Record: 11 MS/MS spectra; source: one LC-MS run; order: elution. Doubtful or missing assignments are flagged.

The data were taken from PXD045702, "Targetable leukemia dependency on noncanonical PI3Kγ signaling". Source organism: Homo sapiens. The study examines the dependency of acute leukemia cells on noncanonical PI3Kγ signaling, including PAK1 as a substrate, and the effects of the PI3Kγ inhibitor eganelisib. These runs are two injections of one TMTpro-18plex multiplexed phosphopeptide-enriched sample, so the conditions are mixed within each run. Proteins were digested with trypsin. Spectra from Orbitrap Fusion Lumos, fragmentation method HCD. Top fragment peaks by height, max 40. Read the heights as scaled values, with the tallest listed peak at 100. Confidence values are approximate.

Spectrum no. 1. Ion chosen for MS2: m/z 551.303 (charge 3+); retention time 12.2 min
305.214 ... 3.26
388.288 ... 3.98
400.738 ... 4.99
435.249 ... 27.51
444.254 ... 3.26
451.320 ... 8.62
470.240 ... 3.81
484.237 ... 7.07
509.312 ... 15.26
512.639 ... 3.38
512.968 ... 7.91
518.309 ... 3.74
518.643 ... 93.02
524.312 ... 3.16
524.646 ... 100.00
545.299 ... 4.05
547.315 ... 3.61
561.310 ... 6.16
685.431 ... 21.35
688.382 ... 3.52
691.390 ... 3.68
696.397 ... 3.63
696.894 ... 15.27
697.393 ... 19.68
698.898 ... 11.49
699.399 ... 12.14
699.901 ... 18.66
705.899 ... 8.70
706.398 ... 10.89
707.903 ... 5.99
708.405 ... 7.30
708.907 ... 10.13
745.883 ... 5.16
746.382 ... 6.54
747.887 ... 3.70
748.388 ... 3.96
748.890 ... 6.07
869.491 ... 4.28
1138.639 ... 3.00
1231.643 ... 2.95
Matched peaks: 305.214 tag ion, 400.738 b5^2+, 435.249 b6-98^2+, 451.320 y1, 484.237 b6^2+, 518.643 precursor-98^3+, 545.299 precursor-18^3+, 547.315 b3, 685.431 y3, 869.491 b6-98
Best match: [TMTpro]-GQGPRS[Phospho]PHK[TMTpro] [confident, 99%]
Monoisotopic mass: 1650.8852 Da
Protein: Nucleolar protein 9 (NOP9, Q86U38)
Position in protein: 2-10
Order taken from the database: G1-G3, P4-R5, P7-H8

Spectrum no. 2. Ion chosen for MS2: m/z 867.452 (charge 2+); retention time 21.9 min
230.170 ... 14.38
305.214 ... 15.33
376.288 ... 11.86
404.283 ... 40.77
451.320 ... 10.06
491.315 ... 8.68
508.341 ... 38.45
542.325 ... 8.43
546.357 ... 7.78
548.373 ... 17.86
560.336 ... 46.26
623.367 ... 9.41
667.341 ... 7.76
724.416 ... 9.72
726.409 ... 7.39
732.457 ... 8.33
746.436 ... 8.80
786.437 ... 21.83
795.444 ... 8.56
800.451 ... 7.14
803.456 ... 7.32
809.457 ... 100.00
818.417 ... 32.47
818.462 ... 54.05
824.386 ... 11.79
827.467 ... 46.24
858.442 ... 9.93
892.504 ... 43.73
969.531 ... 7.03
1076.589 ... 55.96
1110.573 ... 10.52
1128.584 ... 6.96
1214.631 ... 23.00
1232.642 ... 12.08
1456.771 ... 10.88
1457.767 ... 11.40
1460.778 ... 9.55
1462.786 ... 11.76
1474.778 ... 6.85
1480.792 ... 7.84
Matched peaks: 305.214 tag ion, 376.288 a1, 404.283 b1, 451.320 y1, 491.315 b2, 508.341 y2, 560.336 b3-98, 623.367 y3, 724.416 y4, 818.462 precursor-98^2+, 824.386 b5-18, 858.442 precursor-18^2+, 892.504 y6, 1076.589 y8, 1128.584 b9-98, 1232.642 y10-98
Best match: [TMTpro]-VSS[Phospho]PSPATDGK[TMTpro] [confident, 99%]
Monoisotopic mass: 1732.8894 Da
Protein: PHD finger protein 20-like protein 1 (PHF20L1, A8MW92)
Position in protein: 431-441
Order taken from the database: P4-S5, P6-A7

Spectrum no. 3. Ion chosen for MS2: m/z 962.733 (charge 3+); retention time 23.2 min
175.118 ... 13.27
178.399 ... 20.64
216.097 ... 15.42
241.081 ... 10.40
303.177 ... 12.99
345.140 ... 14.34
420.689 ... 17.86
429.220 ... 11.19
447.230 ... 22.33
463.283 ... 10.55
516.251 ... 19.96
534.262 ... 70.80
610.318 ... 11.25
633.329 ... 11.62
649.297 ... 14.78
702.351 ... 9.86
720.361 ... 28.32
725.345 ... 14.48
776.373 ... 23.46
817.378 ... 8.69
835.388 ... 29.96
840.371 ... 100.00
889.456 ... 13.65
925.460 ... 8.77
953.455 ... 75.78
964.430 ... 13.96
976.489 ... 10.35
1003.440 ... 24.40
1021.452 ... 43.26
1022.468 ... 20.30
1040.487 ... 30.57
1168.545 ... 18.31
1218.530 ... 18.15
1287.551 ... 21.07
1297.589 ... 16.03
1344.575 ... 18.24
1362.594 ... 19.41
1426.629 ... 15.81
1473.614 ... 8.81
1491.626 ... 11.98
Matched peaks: 175.118 y1, 216.097 int(SQ), 303.177 y2, 345.140 int(SQE), 429.220 y4-18, 447.230 y4, 463.283 b2, 516.251 y5-18, 534.262 y5, 610.318 b3, 633.329 y6, 702.351 y7-18, 720.361 y7, 725.345 b4, 776.373 b5-64, 817.378 y8-18, 835.388 y8, 840.371 b5, 889.456 b6-64, 925.460 a6, 953.455 b6, 964.430 y9, 976.489 b7-64, 1003.440 y10-18, 1021.452 y10, 1022.468 b7-18, 1040.487 b7, 1168.545 b8, 1218.530 y12-98, 1297.589 b9, 1362.594 y14-98, 1426.629 b10, 1491.626 y15-98
Best match: [TMTpro]-GTM[Oxidation]DDISQEEGSS[Phospho]QGEDSVSGSQR [likely, 80%] / [TMTpro]-GTM[Oxidation]DDISQEEGS[Phospho]SQGEDSVSGSQR [unlikely, 15%]
Same sequence; the site is what is uncertain.
Protein: Structural maintenance of chromosomes protein 1A (SMC1A, Q14683)
Position in protein: 945-968

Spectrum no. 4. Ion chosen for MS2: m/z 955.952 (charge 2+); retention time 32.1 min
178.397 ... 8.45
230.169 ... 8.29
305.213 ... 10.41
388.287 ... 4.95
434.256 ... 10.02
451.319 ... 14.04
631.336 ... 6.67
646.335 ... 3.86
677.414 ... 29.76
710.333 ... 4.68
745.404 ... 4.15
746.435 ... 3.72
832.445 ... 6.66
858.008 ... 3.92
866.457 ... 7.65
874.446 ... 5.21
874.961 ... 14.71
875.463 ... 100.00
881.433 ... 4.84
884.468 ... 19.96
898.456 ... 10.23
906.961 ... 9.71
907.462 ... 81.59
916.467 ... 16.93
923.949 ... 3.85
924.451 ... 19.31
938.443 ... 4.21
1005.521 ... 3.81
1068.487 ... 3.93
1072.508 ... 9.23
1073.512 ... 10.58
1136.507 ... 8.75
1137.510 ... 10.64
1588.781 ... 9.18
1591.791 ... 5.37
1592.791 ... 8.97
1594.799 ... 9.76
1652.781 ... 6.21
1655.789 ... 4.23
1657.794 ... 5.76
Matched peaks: 305.213 tag ion, 434.256 b1, 451.319 y1, 646.335 b3-64, 677.414 y3, 710.333 b3, 745.404 b4-64, 746.435 y4-98, 874.446 b5-64, 906.961 precursor-98^2+, 923.949 precursor-64^2+, 938.443 b5, 1136.507 b7-98, 1137.510 b7-98 13C
Best match: [TMTpro]-EM[Oxidation]EVEES[Phospho]PEK[TMTpro] [confident, 99%]
Monoisotopic mass: 1909.8877 Da
Protein: Formin-binding protein 4 (FNBP4, Q8N3X1)
Position in protein: 502-511
Order taken from the database: M2-E3, V4-E5, E6-S7, P8-E9

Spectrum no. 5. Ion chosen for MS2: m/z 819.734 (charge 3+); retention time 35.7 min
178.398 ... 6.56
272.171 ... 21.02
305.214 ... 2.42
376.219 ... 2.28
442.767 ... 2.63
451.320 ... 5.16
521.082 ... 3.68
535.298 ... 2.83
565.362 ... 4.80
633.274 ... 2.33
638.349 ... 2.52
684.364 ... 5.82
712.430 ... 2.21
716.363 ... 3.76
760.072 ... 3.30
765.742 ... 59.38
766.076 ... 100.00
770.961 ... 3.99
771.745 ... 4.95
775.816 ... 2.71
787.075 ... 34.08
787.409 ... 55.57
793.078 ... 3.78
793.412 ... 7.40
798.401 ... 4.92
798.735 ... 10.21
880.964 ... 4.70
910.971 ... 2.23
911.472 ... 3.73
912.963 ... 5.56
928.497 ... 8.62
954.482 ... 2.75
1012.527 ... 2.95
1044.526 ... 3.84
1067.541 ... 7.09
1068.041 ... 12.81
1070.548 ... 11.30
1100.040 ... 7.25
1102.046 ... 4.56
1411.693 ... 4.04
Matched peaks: 272.171 y2, 305.214 tag ion, 535.298 y5-98, 633.274 y5, 638.349 b3, 716.363 b11^2+, 787.075 precursor-98^3+, 787.409 precursor-98^3+ 13C, 798.401 precursor-64^3+, 798.735 precursor-64^3+ 13C, 910.971 y18-98^2+, 911.472 y18-98^2+ 13C, 912.963 b15^2+, 928.497 y9-98, 954.482 y19-98^2+, 1044.526 b18-98^2+, 1411.693 y14-98
Best match: [TMTpro]-M[Oxidation]SVPGRPAGEEPPAQPPS[Phospho]PR [probable, 90%]
Monoisotopic mass: 2456.1844 Da
Protein: WD repeat- and FYVE domain-containing protein 4 (WDFY4, Q6ZS81)
Position in protein: 3106-3125
Order taken from the database: M1-V3, P4-E11, P12-Q15, P16-S18, P19-R20

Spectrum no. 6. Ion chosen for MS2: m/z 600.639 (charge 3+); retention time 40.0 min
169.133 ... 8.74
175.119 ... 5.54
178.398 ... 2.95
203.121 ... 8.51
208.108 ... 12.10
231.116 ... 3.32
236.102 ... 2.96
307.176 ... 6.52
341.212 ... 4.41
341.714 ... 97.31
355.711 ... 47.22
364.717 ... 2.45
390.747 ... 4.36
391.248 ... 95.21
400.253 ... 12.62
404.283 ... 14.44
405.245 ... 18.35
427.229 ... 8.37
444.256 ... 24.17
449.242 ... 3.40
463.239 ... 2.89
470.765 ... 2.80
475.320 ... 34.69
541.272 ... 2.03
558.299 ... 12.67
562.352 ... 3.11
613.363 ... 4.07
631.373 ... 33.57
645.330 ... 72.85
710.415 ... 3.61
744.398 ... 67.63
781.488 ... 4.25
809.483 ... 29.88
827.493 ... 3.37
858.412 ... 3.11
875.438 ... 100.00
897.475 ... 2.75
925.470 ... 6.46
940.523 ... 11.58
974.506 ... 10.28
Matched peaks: 175.119 y1, 203.121 int(VM-28), 231.116 int(VM), 404.283 b1, 427.229 y4-17, 444.256 y4, 475.320 b2, 541.272 y5-17, 558.299 y5, 562.352 b3, 631.373 b4-98, 645.330 y6, 744.398 y7, 827.493 b6-98, 858.412 y8-17, 875.438 y8, 897.475 a6, 925.470 b6, 974.506 y9
Best match: [TMTpro]-VASS[Phospho]PVMVSNPATR [confident, 98%]
Monoisotopic mass: 1798.8973 Da
Protein: Host cell factor 1 (HCFC1, P51610)
Position in protein: 595-608
Order taken from the database: S4-P5, P11-T13

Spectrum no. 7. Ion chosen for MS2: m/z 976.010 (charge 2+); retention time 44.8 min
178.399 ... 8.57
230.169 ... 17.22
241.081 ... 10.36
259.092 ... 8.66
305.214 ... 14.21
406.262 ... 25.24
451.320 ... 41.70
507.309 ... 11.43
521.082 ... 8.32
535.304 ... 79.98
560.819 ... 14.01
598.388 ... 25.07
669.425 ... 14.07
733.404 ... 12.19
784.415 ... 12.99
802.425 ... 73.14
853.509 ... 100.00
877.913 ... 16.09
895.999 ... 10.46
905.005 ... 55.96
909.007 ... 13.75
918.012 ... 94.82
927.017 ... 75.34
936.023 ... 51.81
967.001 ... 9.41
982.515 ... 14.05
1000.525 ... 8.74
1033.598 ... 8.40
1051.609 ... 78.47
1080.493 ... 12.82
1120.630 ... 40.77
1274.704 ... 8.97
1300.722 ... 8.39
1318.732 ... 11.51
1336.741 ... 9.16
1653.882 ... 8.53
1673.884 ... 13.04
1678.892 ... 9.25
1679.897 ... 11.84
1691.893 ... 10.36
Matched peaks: 305.214 tag ion, 406.262 b1, 451.320 y1, 507.309 a2, 535.304 b2, 560.819 y8-98^2+, 598.388 y2, 669.425 y3, 733.404 b4, 802.425 b5-98, 853.509 y5, 927.017 precursor-98^2+, 967.001 precursor-18^2+, 1000.525 b7-98, 1033.598 y7-18, 1051.609 y7, 1080.493 b7-18, 1120.630 y8-98, 1318.732 y10-98
Best match: [TMTpro]-TEPTS[Phospho]PTPSAFK[TMTpro] [confident, 99%]
Monoisotopic mass: 1949.9997 Da
Protein: Proline and serine-rich protein 1 (PROSER1, Q86XN7)
Position in protein: 609-620
Order taken from the database: P3-T4, P6-T7, P8-S9

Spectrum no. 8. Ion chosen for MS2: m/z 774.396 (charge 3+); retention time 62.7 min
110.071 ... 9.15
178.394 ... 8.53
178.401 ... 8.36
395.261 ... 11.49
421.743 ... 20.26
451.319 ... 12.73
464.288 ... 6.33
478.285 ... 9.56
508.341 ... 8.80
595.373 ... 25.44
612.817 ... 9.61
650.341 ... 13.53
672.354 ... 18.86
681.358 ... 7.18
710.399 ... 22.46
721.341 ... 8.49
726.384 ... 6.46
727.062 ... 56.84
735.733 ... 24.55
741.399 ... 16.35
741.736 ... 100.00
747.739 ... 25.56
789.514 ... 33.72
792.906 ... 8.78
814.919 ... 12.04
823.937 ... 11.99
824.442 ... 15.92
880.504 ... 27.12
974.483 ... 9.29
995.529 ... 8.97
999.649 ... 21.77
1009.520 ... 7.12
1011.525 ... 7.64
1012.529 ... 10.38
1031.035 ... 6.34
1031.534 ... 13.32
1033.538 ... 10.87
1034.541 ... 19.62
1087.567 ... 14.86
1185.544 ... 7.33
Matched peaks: 421.743 b5-98^2+, 451.319 y1, 478.285 b6-98^2+, 508.341 y2, 595.373 y3, 672.354 b9-98^2+, 710.399 y4, 721.341 b9^2+, 741.736 precursor-98^3+, 814.919 b12-98^2+, 880.504 y6, 995.529 y7
Best match: [TMTpro]-NRPTS[Phospho]ISWDGLDSGK[TMTpro] [probable, 85%] / [TMTpro]-NRPT[Phospho]SISWDGLDSGK[TMTpro] [unlikely, 15%]
Same sequence; the site is what is uncertain.
Monoisotopic mass: 2320.1710 Da
Protein: Phosphatidylethanolamine-binding protein 1 (PEBP1, P30086)
Position in protein: 48-62
Order taken from the database: N1-W8, G10-L11

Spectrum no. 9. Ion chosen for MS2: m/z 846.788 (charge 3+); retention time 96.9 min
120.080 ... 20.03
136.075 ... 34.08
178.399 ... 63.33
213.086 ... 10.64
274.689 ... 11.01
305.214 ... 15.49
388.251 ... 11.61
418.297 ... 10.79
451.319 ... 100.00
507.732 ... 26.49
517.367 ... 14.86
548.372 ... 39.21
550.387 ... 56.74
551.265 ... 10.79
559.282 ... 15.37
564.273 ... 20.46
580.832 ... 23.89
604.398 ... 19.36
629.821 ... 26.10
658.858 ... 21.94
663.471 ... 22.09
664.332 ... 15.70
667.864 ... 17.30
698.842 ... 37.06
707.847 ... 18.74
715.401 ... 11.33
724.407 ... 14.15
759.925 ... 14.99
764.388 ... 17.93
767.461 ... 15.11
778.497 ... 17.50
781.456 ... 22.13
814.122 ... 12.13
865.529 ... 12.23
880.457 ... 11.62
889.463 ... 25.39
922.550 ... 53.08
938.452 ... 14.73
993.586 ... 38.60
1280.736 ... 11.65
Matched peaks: 305.214 tag ion, 451.319 y1, 507.732 b6-18^2+, 550.387 y2, 564.273 b7-18^2+, 580.832 b8-98^2+, 629.821 b8^2+, 663.471 y3, 664.332 b9-18^2+, 667.864 b10-98^2+, 707.847 b10-18^2+, 724.407 b11-98^2+, 759.925 b12-98^2+, 764.388 b11-18^2+, 778.497 y4, 865.529 y5, 889.463 b15-98^2+, 922.550 y6, 938.452 b15^2+, 993.586 y7, 1280.736 y10
Best match: [TMTpro]-RSSSET[Phospho]ILSSLAGSDIVK[TMTpro] [unlikely, 35%] / [TMTpro]-RSSS[Phospho]ETILSSLAGSDIVK[TMTpro] [unlikely, 20%] / [TMTpro]-RSS[Phospho]SETILSSLAGSDIVK[TMTpro] [unlikely, 20%] / [TMTpro]-RS[Phospho]SSETILSSLAGSDIVK[TMTpro] [unlikely, 15%]
Same sequence; the site is what is uncertain.
Protein: Cerebellar degeneration-related protein 2 (CDR2, Q01850)
Position in protein: 308-325

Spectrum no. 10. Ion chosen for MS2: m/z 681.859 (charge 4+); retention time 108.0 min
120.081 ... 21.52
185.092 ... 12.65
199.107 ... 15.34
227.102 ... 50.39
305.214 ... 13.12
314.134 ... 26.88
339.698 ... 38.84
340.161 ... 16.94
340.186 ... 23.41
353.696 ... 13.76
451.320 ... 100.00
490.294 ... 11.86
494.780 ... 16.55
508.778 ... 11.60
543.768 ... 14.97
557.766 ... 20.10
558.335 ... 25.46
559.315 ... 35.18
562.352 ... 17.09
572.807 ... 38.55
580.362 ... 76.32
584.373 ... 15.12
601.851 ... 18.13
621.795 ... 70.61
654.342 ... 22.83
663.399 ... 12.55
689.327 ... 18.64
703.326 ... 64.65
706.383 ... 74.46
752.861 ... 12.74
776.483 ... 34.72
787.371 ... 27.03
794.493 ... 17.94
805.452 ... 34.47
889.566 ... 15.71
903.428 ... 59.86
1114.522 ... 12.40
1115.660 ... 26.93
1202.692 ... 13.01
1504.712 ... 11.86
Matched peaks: 120.081 F immonium, 305.214 tag ion, 451.320 y1, 562.352 y2-17
Best match: [TMTpro]-NEELLS[Phospho]PGYSQFSLPVQK[TMTpro] [unlikely, 35%] / [TMTpro]-NEELLSPGYSQFS[Phospho]LPVQK[TMTpro] [unlikely, 10%] / [TMTpro]-NEELLSPGYS[Phospho]QFSLPVQK[TMTpro] [unlikely, 10%] / [TMTpro]-NEELLSPGY[Phospho]SQFSLPVQK[TMTpro] [unlikely, 5%] / something unlisted [possible, 40%]
Same sequence; the site is what is uncertain.

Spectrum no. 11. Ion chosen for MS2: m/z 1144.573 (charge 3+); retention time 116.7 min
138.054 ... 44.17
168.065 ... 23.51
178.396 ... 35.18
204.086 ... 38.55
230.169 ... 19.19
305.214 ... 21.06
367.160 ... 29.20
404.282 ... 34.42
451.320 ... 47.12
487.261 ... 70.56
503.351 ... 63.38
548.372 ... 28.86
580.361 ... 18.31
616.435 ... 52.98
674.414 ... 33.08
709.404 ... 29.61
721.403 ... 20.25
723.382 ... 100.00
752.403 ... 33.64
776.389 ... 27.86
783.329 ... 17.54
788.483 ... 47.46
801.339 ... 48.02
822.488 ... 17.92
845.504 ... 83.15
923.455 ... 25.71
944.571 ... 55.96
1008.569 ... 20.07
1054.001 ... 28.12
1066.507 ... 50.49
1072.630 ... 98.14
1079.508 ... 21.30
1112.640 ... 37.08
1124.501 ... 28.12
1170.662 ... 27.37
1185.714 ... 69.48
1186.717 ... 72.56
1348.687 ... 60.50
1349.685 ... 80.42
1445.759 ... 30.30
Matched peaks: 305.214 tag ion, 367.160 int(PPGD), 404.282 b1, 487.261 y5, 503.351 b2, 616.435 b3, 776.389 y8, 788.483 b5, 845.504 b6, 923.455 y9, 944.571 b7, 1072.630 b8, 1185.714 b9, 1186.717 b9 13C, 1348.687 y14, 1349.685 y14 13C
Best match: [TMTpro]-VVLGDGVQLPPGDYSTT[Phospho]PGGTLFSTTPGGTR [possible, 50%] / [TMTpro]-VVLGDGVQLPPGDYS[Phospho]TTPGGTLFSTTPGGTR [unlikely, 25%] / [TMTpro]-VVLGDGVQLPPGDYST[Phospho]TPGGTLFSTTPGGTR [unlikely, 10%] / [TMTpro]-VVLGDGVQLPPGDY[Phospho]STTPGGTLFSTTPGGTR [unlikely, 5%]
Same sequence; the site is what is uncertain.
Protein: Eukaryotic translation initiation factor 4E-binding protein 1 (EIF4EBP1, Q13541)
Position in protein: 21-51